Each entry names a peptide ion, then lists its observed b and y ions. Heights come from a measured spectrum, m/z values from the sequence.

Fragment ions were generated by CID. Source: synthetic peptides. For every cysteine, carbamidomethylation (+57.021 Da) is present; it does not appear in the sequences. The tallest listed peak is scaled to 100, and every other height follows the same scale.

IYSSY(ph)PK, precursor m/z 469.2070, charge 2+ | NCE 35
244.166 [2] "y2+"
277.155 [32] "b2+"
364.187 [4] "b3+"
412.665 [1] "y6++"
451.219 [6] "b4+"
487.195 [1] "y3+"
574.227 [5] "y4+"
661.259 [100] "y5+"
694.248 [2] "b5+"
824.323 [8] "y6+"

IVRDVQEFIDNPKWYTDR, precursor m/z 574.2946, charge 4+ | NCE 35
185.134 [3] "b3++"
213.160 [4] "b2+"
242.648 [3] "b4++"
277.632 [2] "y4++"
292.182 [1] "b5++"
322.500 [2] "y7+++"
356.211 [9] "b6++"
369.261 [2] "b3+"
370.672 [4] "y5++"
391.194 [7] "y3+"
398.856 [1] "y9+++"
420.732 [5] "b7++"
436.551 [1] "y10+++"
483.246 [3] "y7++"
484.288 [3] "b4+"
485.574 [8] "y11+++"
494.267 [9] "b8++"
518.947 [3] "b13+++"
528.588 [3] "y12+++"
540.267 [37] "y8++"
550.809 [8] "b9++"
554.257 [100] "y4+"
583.356 [6] "b5+"
597.781 [11] "y9++"
604.297 [6] "y14+++"
608.322 [13] "b10++"
635.328 [3] "b15+++"
642.639 [3] "y15+++"
654.323 [20] "y10++"
665.344 [5] "b11++"
669.011 [3] "b16+++"
694.673 [20] "y16+++"
707.353 [2] "b17+++"
711.415 [10] "b6+"
713.870 [4] "b12++"
727.857 [35] "y11++"
740.336 [14] "y5+"
777.917 [8] "b13++"
792.378 [23] "y12++"
840.457 [5] "b7+"
856.407 [1] "y13++"
870.957 [3] "b14++"
987.526 [2] "b8+"
1079.527 [1] "y8+"
1100.610 [2] "b9+"
1215.637 [1] "b10+"

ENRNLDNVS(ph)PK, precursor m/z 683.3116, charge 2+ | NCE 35
244.166 [22] "y2+"
400.194 [4] "b3+"
411.164 [14] "y3+"
428.699 [1] "b7++"
478.233 [1] "b8++"
510.232 [5] "y4+"
514.237 [3] "b4+"
561.769 [8] "y9++"
610.259 [5] "b10++"
618.790 [100] "y10++"
624.275 [40] "y5+"
627.321 [9] "b5+"
739.302 [8] "y6+"
742.348 [50] "b6+"
852.386 [3] "y7+"
856.391 [6] "b7+"
955.459 [16] "b8+"
966.429 [4] "y8+"
1122.530 [2] "y9+"
1219.510 [2] "b10+"

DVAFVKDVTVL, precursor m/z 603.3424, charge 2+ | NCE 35
215.103 [10] "b2+"
231.170 [8] "y2+"
286.140 [10] "b3+"
330.689 [5] "b6++"
332.218 [8] "y3+"
388.203 [8] "b7++"
431.286 [8] "y4+"
433.208 [26] "b4+"
437.737 [8] "b8++"
460.776 [5] "y8++"
488.261 [33] "b9++"
496.295 [21] "y9++"
532.277 [44] "b5+"
537.795 [100] "b10++"
545.829 [13] "y10++"
546.313 [38] "y5+"
660.372 [8] "b6+"
674.408 [28] "y6+"
773.477 [56] "y7+"
775.398 [8] "b7+"
874.467 [28] "b8+"
920.545 [18] "y8+"
975.515 [56] "b9+"
991.582 [21] "y9+"
1074.583 [31] "b10+"

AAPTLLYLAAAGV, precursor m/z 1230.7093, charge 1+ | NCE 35
730.413 [3] "b7+"
843.497 [17] "b8+"
914.535 [36] "b9+"
985.572 [65] "b10+"
1056.609 [100] "b11+"
1088.635 [2] "y11+"
1113.630 [39] "b12+"

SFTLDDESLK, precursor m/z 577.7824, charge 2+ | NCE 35
235.108 [24] "b2+"
336.155 [15] "b3+"
347.229 [4] "y3+"
449.239 [5] "b4+"
460.732 [17] "y8++"
476.271 [3] "y4+"
534.266 [2] "y9++"
564.266 [4] "b5+"
591.298 [8] "y5+"
679.293 [2] "b6+"
706.325 [40] "y6+"
808.336 [2] "b7+"
819.409 [34] "y7+"
920.457 [100] "y8+"
1008.452 [3] "b9+"

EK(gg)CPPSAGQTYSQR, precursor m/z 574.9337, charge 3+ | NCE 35
175.119 [3] "y1+"
277.140 [3] "y4++"
303.178 [10] "y2+"
315.139 [2] "b4++"
327.664 [7] "y5++"
363.666 [4] "b5++"
372.188 [13] "b2+"
390.210 [62] "y3+"
391.693 [21] "y6++"
407.182 [16] "b6++"
420.204 [24] "y7++"
442.700 [22] "b7++"
455.723 [26] "y8++"
471.211 [35] "b8++"
499.239 [2] "y9++"
532.218 [44] "b3+"
535.240 [75] "b9++"
547.765 [7] "y10++"
553.273 [100] "y4+"
585.764 [40] "b10++"
596.291 [63] "y11++"
629.271 [2] "b4+"
654.321 [85] "y5+"
667.296 [32] "b11++"
676.307 [25] "y12++"
710.812 [9] "b12++"
726.324 [1] "b5+"
774.841 [13] "b13++"
782.379 [21] "y6+"
797.376 [3] "y13++"
813.356 [12] "b6+"
839.401 [32] "y7+"
884.393 [15] "b7+"
910.438 [12] "y8+"
941.415 [8] "b8+"
997.470 [2] "y9+"
1069.473 [3] "b9+"